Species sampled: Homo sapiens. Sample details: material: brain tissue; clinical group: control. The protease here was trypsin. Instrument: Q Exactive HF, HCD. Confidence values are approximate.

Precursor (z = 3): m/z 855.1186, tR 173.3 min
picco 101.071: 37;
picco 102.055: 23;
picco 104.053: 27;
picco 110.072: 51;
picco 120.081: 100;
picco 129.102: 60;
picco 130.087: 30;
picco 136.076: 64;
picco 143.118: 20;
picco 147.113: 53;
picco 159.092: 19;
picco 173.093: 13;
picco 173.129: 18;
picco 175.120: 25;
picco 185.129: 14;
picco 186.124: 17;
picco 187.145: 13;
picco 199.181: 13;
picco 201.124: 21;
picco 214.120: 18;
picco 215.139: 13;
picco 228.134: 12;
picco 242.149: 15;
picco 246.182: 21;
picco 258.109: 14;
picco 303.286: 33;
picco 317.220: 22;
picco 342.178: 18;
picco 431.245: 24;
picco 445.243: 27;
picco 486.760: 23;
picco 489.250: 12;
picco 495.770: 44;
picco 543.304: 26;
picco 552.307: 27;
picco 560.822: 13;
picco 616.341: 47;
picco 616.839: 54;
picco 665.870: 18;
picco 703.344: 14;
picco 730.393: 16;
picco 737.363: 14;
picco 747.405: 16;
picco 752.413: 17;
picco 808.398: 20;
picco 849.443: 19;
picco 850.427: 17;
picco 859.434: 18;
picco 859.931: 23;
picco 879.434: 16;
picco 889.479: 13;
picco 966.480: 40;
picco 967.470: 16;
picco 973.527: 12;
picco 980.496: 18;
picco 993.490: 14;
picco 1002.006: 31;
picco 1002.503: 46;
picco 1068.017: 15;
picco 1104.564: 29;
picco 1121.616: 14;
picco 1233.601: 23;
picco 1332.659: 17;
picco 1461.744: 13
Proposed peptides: {"RPIAQWHTLQVEEEVDAMLAVK": "secure, 98%"}
Monoisotopic mass: 2562.3264 Da | Share of listed intensity explained: 65% | Bond coverage: 14 of 21 | Source protein: Synaptotagmin-1 (SYT1, P21579) | Residues: 400-421 | Observed mass: 2562.334 Da | Order not fixed by the main ion series: R1-W6, M18-L19
Peak identities: 147.113 [y1], 246.182 [y2], 317.220 [y3], 747.405 [y7], 1104.564 [y10], 1233.601 [y11], 1332.659 [y12], 752.413 [b6], 889.479 [b7], 445.243 [b7 2+], 495.770 [b8 2+], 552.307 [b9 2+], 616.341 [b10 2+], 665.870 [b11 2+], 730.393 [b12 2+], 859.434 [b14 2+], 966.480 [b16 2+], 1002.006 [b17 2+], 129.102 [y1-H2O], 130.087 [y1-NH3], 175.120 [b3-H2O 2+], 486.760 [b8-H2O 2+], 543.304 [b9-H2O 2+], 850.427 [b14-H2O 2+], 993.490 [b17-NH3 2+], 849.443 [prec-NH3 3+], 185.129 [internal-IA], 187.145 [internal-TL-CO], 215.139 [internal-TL], 228.134 [internal-QV], 242.149 [internal-LQ], 101.071 [imm(Q)], 102.055 [imm(E)], 104.053 [imm(M)], 110.072 [imm(H)], 159.092 [imm(W)], 616.839 [b10 2+ isotope], 859.931 [b14 2+ isotope], 1002.503 [b17 2+ isotope]